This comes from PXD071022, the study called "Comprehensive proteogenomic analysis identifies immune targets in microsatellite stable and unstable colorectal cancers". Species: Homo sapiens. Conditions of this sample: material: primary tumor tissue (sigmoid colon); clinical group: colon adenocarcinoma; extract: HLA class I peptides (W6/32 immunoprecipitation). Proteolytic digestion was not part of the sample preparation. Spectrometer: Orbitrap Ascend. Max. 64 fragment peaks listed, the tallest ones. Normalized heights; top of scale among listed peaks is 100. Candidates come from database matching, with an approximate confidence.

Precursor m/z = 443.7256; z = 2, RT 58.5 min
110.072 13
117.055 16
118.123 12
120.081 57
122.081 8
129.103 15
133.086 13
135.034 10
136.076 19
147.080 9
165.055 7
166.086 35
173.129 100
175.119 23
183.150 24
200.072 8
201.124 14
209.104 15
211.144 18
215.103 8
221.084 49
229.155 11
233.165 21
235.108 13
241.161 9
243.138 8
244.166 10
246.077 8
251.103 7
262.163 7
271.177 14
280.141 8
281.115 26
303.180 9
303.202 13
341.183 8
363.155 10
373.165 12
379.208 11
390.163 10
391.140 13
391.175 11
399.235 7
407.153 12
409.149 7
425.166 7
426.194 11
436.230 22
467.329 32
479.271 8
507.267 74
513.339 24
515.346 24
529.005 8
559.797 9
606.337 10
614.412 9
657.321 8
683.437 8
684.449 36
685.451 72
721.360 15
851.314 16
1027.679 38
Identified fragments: 507.267 [b6], 120.081 [imm. F], 166.086 [y1], 281.115 [y2], 436.230 [b5], 721.360 [b8], 209.104 [b2], 110.072 [imm. H], 379.208 [b4], 606.337 [b7], 479.271 [a6], 280.141 [b3]
Peptide candidates:
1) HAAVGAVDF: 0.99
Modified residues: none; Molecular formula: C40H59N11O12; Intensity explained: 25%; Protein match: Cytoplasmic dynein 1 intermediate chain 2 (DYNC1I2, Q13409); Location: 485-493; Taxon: Homo sapiens